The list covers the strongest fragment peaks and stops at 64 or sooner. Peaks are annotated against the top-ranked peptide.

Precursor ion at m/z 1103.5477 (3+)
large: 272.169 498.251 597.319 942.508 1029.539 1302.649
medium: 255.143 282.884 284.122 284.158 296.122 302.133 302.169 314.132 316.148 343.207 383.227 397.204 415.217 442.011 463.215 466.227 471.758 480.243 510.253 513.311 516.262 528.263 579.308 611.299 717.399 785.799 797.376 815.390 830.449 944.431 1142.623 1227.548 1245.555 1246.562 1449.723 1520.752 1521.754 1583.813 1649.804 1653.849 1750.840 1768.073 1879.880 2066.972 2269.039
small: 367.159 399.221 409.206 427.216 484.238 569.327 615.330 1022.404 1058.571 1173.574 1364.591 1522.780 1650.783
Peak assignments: y2 +PR (272.169), y3 +A (343.207), y5 +GL (513.311), y7 +GF (717.399), y9 +PQ (942.508), y9^2 (471.758), y10 +S (1029.539), y11 +L (1142.623), y12 +C(cam) (1302.649), y13 +F (1449.723), y14 +A (1520.752), y15 +E (1649.804), y16 +T (1750.840), y17 +E (1879.880), b3 +DVS (302.133), b4 +L (415.217), b5 +T (516.262), b6 +V (615.330), y2-17 (255.143), b3-18 (284.122), b4-18 (397.204), b5-18 (498.251), b6-18 (597.319), SLT-18 internal (284.158), PDT-18 internal (296.122), SLT internal (302.169), PDT internal (314.132), PDTI internal (427.216), PDTIT internal (528.263), y14 iso1 (1521.754)
Possible identities:
1) DVSLTVPDTITTWETEAFC(cam)LSPQGFGLAPR: 0.99
Modified residues: carbamidomethylation on C19
Formula: C148H226N36O48S
Theoretical neutral mass: 3307.6071 Da
Matched intensity: 70%
Backbone bonds with an ion: 17 of 29
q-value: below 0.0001
Precursor neutral mass: 3307.621 Da
Stretches of unproven order: D1-S3, P7-W13, P22-Q23, G24-F25, G26-L27, P29-R30

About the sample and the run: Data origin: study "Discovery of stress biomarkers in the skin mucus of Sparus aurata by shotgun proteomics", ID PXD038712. The sample is from Sparus aurata. The sample: material: skin mucus; treatment: hypoxia. The peptides result from digestion with trypsin. Tandem mass spectra were obtained on Q Exactive.